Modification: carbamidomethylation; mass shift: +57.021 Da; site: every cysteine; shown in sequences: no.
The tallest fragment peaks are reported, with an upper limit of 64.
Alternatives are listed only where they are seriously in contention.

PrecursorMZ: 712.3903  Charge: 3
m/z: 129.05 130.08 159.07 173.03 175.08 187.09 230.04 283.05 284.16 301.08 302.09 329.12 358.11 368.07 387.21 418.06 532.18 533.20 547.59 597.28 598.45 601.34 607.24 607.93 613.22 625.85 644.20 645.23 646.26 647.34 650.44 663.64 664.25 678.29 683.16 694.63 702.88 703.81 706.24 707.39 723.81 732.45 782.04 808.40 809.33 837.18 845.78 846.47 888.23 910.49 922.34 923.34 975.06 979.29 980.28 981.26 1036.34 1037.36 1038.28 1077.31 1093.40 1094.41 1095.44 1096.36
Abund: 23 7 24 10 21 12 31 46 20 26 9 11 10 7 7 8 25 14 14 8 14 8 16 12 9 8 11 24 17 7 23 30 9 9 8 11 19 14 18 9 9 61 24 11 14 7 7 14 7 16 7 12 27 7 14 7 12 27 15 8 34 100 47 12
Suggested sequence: SVEEQVHLTASTPLRPSKR
Conf.: 99%
Formula: C91H155N29O30 | Calculated mass: 2134.1495 Da | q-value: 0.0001 | Protein: Coilin (coil, A1Z7A8) | Precursor neutral mass: 2134.149 Da | Residues the ladder does not order: S1-V2, T9-A10, S11-K18
Interpreted peaks: y1 +R 175.08, y12^2 664.25, y13^2 +H 732.45, y14^2 +V 782.04, y15^2 +Q 846.47, y16^2 +E 910.49, y17^2 +E 975.06, b2 +SV 187.09, b7 809.33, b8 +L 922.34, b10 +TA 1094.41, y15-H2O^2 837.18, a2 159.07, b10 iso1 1095.44

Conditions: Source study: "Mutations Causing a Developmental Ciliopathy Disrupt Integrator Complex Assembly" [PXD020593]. The study's record names Drosophila melanogaster and Homo sapiens. Conditions of this sample: strain: S2. Digestion: trypsin. Spectra were acquired on Orbitrap Fusion. Fragment m/z values are accurate only to about 0.5.